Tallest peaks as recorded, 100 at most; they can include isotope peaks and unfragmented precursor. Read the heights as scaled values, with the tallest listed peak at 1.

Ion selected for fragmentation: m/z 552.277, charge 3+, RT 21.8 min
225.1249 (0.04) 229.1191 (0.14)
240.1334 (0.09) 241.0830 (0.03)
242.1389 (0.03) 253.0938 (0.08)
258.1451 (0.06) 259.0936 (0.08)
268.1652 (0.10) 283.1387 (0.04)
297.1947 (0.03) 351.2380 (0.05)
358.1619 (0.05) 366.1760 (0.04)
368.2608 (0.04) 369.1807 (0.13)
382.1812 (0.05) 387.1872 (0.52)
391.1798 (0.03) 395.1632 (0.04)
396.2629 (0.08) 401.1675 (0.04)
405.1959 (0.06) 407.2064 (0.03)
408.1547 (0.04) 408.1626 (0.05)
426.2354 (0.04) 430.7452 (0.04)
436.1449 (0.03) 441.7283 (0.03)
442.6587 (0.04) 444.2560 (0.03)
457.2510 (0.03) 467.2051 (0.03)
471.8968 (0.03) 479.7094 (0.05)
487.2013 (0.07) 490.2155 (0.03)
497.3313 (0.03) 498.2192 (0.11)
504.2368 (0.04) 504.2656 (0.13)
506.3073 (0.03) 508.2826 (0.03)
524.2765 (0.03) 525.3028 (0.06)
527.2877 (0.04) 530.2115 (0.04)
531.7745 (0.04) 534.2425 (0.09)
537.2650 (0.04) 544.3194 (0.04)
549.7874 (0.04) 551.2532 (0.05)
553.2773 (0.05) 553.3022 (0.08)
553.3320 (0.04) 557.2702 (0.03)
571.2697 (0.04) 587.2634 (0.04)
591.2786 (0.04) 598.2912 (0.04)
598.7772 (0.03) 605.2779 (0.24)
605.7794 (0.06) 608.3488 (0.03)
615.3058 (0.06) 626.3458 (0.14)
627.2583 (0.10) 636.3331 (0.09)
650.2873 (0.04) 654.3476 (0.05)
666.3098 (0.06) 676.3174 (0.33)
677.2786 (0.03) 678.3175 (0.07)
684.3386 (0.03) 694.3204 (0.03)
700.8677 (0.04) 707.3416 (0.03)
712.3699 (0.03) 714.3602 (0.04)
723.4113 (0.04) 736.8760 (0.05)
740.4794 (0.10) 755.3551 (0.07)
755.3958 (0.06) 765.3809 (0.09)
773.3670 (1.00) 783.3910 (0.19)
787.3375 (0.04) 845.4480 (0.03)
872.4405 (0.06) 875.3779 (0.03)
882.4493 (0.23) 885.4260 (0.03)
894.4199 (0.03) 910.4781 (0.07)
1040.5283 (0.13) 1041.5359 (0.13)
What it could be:
1) VEEEKPAVPAAEEEK: very strong, 99%
Modified residues: none
Chemical formula: C71H115N17O28
Theoretical neutral mass: 1653.8097 Da
Explained intensity: 58%
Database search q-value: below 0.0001
Measured neutral mass: 1653.809 Da
Residues whose order the peaks leave open: V1-E2, P6-A7, E13-K15
Marked peaks:
y3+	405.1959
y4+	534.2425
y5+	605.2779
y6+	676.3174
y7+	773.3670
y7++	387.1872
y8+	872.4405
y10+	1040.5283
b2+	229.1191
b3+	358.1619
b4+	487.2013
b5+	615.3058
b7+	783.3910
b8+	882.4493
b8++	441.7283
y2-H2O+	258.1451
y5-H2O+	587.2634
y7-H2O+	755.3551
b7-H2O+	765.3809
a7+	755.3958
internal-PAA	240.1334
internal-EE-H2O	241.0830
internal-EE	259.0936
internal-PAV	268.1652
internal-KPA	297.1947
internal-PAAE	369.1807
internal-KPAV	396.2629
internal-AAEE	401.1675
internal-EKPA	426.2354
internal-PAAEE	498.2192
y10+ iso1	1041.5359

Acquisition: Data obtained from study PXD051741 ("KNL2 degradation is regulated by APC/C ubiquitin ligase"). Sample: Arabidopsis thaliana. Experimental condition: extract: IgG bead affinity purification, in-gel tryptic digest. Proteins were digested with trypsin. The measurements were made on maXis.